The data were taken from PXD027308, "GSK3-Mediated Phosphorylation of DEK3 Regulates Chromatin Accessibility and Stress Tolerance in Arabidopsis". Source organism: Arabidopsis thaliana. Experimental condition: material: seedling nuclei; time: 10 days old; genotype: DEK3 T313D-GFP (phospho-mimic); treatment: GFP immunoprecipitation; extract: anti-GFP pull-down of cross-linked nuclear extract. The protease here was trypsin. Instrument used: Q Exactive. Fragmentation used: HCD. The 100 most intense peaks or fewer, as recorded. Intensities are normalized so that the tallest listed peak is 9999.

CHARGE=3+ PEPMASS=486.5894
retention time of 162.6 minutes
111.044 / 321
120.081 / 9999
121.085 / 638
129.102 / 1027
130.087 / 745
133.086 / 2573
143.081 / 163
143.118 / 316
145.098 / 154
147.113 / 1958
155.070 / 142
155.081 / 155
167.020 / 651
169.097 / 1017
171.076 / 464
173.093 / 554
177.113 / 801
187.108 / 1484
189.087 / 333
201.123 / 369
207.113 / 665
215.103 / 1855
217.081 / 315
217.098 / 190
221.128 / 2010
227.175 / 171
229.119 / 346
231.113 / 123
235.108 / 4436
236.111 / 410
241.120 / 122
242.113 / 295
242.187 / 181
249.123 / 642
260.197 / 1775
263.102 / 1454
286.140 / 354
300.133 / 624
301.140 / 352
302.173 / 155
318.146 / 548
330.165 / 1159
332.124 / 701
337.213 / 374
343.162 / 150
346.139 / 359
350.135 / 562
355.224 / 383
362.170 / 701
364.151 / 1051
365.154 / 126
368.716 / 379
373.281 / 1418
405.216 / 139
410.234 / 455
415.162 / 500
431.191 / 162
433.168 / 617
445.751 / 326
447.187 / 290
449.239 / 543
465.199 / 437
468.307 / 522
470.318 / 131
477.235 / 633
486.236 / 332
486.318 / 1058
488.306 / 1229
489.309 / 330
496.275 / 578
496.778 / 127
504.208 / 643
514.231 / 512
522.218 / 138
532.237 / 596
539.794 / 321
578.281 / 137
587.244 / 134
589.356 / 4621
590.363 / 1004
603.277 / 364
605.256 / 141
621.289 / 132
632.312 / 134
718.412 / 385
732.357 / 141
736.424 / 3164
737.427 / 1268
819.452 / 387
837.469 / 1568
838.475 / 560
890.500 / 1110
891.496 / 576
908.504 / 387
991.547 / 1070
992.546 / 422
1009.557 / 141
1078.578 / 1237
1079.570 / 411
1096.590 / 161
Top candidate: VDFSTATFTDILK, probability 0.99
Formula: C67H104N14O22
Calculated mass: 1456.7450 Da
Precursor error: +1.0 ppm
Matched intensity: 79%
Bonds covered: 11 of 12
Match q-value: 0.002
Observed mass: 1456.746 Da
Assignments: y1 +K (147.113) | y2 +L (260.197) | y3 +I (373.281) | y4 +D (488.306) | y5 +T (589.356) | y6 +F (736.424) | y6 2+ (368.716) | y7 +T (837.469) | y8 +A (908.504) | y9 +T (1009.557) | y10 +S (1096.590) | b2 +VD (215.103) | b3 +F (362.170) | b6 +STA (621.289) | y1-H2O (129.102) | y1-NH3 (130.087) | y2-H2O (242.187) | y6-H2O (718.412) | y7-H2O 2+ (410.234) | y8-H2O (890.500) | y8-H2O 2+ (445.751) | y9-H2O (991.547) | y9-H2O 2+ (496.275) | y10-H2O (1078.578) | y10-H2O 2+ (539.794) | b4-H2O (431.191) | b5-H2O (532.237) | b6-H2O (603.277) | a2 (187.108) | internal TA-CO (145.098) | internal TA-H2O (155.081) | internal ST-H2O (171.076) | internal TA (173.093) | internal ST (189.087) | internal DI-CO (201.123) | internal FS-CO (207.113) | internal TD (217.081) | internal FS-H2O (217.098) | internal TF-CO (221.128) | internal IL (227.175) | internal DI (229.119) | internal TF-H2O (231.113) | internal FS (235.108) | internal TF (249.123) | internal DF (263.102) | internal TDI (330.165) | internal DFS-H2O (332.124) | internal FTD-H2O (346.139) | internal DFS (350.135) | internal FTD (364.151) | internal TFTD (465.199) | internal FTDI (477.235) | imm(F) (120.081) | imm(F) M+1 (121.085) | internal FS M+1 (236.111) | internal FTD M+1 (365.154) | y4 M+1 (489.309) | y9-H2O 2+ M+1 (496.778) | y5 M+1 (590.363) | y6 M+1 (737.427) | y7 M+1 (838.475) | y8-H2O M+1 (891.496) | y9-H2O M+1 (992.546)